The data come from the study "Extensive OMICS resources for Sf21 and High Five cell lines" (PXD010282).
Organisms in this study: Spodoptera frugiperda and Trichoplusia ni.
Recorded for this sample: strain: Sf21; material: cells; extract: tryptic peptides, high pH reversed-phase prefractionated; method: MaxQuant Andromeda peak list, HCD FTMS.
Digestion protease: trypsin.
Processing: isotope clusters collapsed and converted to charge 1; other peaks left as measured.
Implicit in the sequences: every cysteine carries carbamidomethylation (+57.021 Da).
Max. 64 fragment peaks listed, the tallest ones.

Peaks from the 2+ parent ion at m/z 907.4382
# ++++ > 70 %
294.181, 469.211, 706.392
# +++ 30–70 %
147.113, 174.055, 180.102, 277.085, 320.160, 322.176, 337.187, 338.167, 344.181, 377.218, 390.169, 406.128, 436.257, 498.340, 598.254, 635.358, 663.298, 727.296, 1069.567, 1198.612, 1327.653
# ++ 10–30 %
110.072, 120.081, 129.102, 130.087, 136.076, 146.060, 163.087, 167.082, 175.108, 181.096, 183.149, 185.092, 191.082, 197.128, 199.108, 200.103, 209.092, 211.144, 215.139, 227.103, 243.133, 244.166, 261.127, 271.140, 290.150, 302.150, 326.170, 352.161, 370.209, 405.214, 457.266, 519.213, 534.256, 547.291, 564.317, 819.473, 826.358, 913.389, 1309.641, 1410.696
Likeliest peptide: EPLM[Oxidation]EEYSIAAQVW[Trp->Kynurenin]K [0.90]
PTMs: oxidation on M4 and oxidation to kynurenine on W14
Molecular formula: C81H124N18O27S
Precursor mass error: +0.8 ppm
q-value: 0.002
Measured neutral mass: 1812.862 Da
Fragment assignments: [(129.102, "y1-H2O"), (130.087, "y1-NH3"), (136.076, "Imm-Y"), (147.113, "y1"), (183.149, "PL-CO internal"), (199.108, "a2"), (200.103, "AQ internal"), (209.092, "b2-H2O"), (211.144, "PL internal"), (227.103, "b2"), (261.127, "LM[Oxidation] internal"), (271.140, "AAQ internal"), (277.085, "M[Oxidation]E internal"), (290.150, "VW[Trp->Kynurenin] internal"), (320.160, "y2-NH3"), (322.176, "b3-H2O"), (337.187, "y2"), (370.209, "AAQV internal"), (390.169, "LM[Oxidation]E internal"), (406.128, "M[Oxidation]EE internal"), (436.257, "y3"), (469.211, "b4-H2O"), (519.213, "LM[Oxidation]EE internal"), (547.291, "y4-NH3"), (564.317, "y4"), (598.254, "b5-H2O"), (635.358, "y5"), (706.392, "y6"), (727.296, "b6-H2O"), (819.473, "y7"), (1069.567, "y9"), (1198.612, "y10"), (1309.641, "y11-H2O"), (1327.653, "y11"), (1410.696, "y12-CH4SO")]